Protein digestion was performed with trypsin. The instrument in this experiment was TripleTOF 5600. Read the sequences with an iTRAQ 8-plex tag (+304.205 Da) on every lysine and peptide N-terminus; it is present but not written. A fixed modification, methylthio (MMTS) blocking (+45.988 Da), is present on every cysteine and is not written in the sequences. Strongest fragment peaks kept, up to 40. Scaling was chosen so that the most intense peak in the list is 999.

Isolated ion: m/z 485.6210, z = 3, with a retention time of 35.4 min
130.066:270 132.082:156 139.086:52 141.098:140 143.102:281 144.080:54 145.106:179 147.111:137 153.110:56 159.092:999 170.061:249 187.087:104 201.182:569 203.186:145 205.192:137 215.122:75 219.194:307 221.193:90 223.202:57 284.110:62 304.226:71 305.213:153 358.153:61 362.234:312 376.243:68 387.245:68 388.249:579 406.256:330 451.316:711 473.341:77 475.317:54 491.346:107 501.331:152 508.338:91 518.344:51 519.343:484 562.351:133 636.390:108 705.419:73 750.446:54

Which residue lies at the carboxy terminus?
Lysine, written K.

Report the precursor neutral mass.
Computed: 1453.841 Da. Method: (m/z − 1.00728) × 3.

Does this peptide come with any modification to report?
No, there is none to report.

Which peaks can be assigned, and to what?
[(451.316, "y1 +K"), (636.390, "y3 +GQ"), (750.446, "y4 +N"), (406.256, "b1 +T"), (519.343, "b2 +L"), (705.419, "b3 +W"), (562.351, "y2-NH3"), (501.331, "b2-H2O"), (491.346, "a2"), (159.092, "W immonium"), (305.213, "cleaved tag")]

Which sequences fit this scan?
TLWNGQK
Conf.: very high